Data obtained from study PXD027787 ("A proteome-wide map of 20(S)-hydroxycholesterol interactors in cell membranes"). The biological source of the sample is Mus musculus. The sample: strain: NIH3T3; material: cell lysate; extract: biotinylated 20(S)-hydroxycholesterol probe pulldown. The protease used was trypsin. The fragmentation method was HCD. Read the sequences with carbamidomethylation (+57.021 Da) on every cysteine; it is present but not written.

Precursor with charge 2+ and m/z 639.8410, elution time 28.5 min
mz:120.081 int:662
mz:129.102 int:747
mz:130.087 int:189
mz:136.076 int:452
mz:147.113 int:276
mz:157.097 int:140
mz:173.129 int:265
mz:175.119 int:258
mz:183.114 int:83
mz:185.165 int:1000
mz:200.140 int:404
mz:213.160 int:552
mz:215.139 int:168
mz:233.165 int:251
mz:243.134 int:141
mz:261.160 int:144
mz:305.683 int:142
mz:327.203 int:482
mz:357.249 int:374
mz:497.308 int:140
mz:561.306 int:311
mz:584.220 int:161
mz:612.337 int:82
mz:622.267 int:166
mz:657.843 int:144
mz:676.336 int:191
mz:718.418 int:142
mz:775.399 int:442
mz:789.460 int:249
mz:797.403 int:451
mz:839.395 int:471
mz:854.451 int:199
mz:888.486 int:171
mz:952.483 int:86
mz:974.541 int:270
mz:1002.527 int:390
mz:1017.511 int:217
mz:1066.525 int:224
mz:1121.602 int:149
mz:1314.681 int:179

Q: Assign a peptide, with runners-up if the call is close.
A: LVNIYDGM[Oxidation]PLK - 99%

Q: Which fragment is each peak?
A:
129.102,y1-H2O
130.087,y1-NH3
136.076,immonium Y
147.113,y1
185.165,a2
213.160,b2
327.203,b3
357.249,y3
497.308,y5-CH4SO
561.306,y5
612.337,y6-CH4SO
676.336,y6
775.399,b7
839.395,y7
888.486,y8-CH4SO
952.483,y8
1002.527,y9-CH4SO
1066.525,y9

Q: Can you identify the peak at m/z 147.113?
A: The identity of the m/z 147.113 peak is y1: the last residue (K), charge 1+.

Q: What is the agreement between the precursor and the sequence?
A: Calculated m/z: 639.8418; error: -1.2 ppm.

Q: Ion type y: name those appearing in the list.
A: y1, y3, y5, y6, y7, y8 and y9.

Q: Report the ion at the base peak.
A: The annotation at m/z 185.165 is a2, which stands for the first 2 residues (LV), charge 1+, minus CO.